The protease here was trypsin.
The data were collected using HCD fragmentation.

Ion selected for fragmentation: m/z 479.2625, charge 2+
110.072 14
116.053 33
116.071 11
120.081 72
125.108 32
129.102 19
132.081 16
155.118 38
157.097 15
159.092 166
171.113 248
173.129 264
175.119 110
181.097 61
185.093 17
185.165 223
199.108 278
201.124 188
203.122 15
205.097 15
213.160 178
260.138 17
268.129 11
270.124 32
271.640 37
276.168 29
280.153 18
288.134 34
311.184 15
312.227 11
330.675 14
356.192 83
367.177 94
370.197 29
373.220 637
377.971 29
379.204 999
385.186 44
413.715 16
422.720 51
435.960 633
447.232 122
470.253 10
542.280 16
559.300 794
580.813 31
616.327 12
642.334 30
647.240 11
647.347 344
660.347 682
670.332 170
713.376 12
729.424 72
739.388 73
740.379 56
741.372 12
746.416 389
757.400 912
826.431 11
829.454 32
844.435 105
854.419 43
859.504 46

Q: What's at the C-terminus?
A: R = arginine.

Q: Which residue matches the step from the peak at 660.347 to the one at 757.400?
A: With a residue mass of 97.053, proline (P) matches the gap of 97.053.

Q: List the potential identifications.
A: LSPTWPTR - 99%

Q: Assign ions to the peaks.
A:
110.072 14 ?
116.053 33 ?
116.071 11 ?
120.081 72 ?
125.108 32 ?
129.102 19 ?
132.081 16 ?
155.118 38 ?
157.097 15 int SP-CO
159.092 166 W immonium
171.113 248 int PT-CO
173.129 264 a2+
175.119 110 y1+
181.097 61 int PT-H2O
185.093 17 int SP
185.165 223 ?
199.108 278 int PT
201.124 188 b2+
203.122 15 ?
205.097 15 ?
213.160 178 ?
260.138 17 int TW-CO
268.129 11 ?
270.124 32 int TW-H2O
271.640 37 y4-NH3++
276.168 29 y2+
280.153 18 y4++
288.134 34 int TW
311.184 15 ?
312.227 11 ?
330.675 14 y5++
356.192 83 y3-NH3+
367.177 94 int PTW-H2O
370.197 29 y6-H2O++
373.220 637 y3+
377.971 29 ?
379.204 999 y6++
385.186 44 int PTW
413.715 16 y7-H2O++
422.720 51 y7++
435.960 633 ?
447.232 122 ?
470.253 10 precursor-H2O++
542.280 16 ?
559.300 794 y4+
580.813 31 ?
616.327 12 ?
642.334 30 y5-H2O+
647.240 11 ?
647.347 344 ?
660.347 682 y5+
670.332 170 ?
713.376 12 ?
729.424 72 ?
739.388 73 y6-H2O+
740.379 56 y6-NH3+
741.372 12 ?
746.416 389 ?
757.400 912 y6+
826.431 11 ?
829.454 32 ?
844.435 105 y7+
854.419 43 ?
859.504 46 ?

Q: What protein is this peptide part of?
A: Cyclin-J (CCNJ, Q5T5M9), residues 208 to 215.

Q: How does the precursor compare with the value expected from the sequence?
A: Theoretical m/z = 479.2613, thus error = +2.6 ppm.

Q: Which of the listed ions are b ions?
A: b2.